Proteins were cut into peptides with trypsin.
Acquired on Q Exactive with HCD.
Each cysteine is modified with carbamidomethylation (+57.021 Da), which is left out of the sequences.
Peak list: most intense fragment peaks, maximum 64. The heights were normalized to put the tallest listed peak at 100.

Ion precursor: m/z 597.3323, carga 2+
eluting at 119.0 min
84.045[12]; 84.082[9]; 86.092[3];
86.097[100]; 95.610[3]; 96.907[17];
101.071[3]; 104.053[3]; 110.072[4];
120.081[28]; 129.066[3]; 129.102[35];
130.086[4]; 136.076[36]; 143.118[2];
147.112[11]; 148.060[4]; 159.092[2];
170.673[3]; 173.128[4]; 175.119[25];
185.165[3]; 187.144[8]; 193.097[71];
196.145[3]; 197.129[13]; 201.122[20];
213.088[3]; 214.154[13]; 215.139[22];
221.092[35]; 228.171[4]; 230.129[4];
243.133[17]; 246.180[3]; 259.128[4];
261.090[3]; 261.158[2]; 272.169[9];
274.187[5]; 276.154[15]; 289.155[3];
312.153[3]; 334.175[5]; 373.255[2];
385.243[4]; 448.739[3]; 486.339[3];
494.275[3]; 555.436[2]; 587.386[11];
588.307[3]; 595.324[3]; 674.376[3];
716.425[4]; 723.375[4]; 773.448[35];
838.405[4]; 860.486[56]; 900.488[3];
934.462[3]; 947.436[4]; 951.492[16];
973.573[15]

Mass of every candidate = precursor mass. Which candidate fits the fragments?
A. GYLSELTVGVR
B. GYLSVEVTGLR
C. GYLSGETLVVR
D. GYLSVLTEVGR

Answer: C
Match counts for b and y ions: 7 for A, 7 for B, 11 for C and 7 for D.

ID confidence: confident, 99%
Peak labels:
mz,ion
84.045,Imm-E-H2O
86.097,Imm-L/I
136.076,Imm-Y
173.128,int. LS-CO
175.119,y1
187.144,int. TL-CO
193.097,a2
197.129,int. TL-H2O
201.122,int. LS
215.139,int. TL
221.092,b2
274.187,y2
334.175,b3
373.255,y3
486.339,y4
587.386,y5
716.425,y6
773.448,y7
860.486,y8
973.573,y9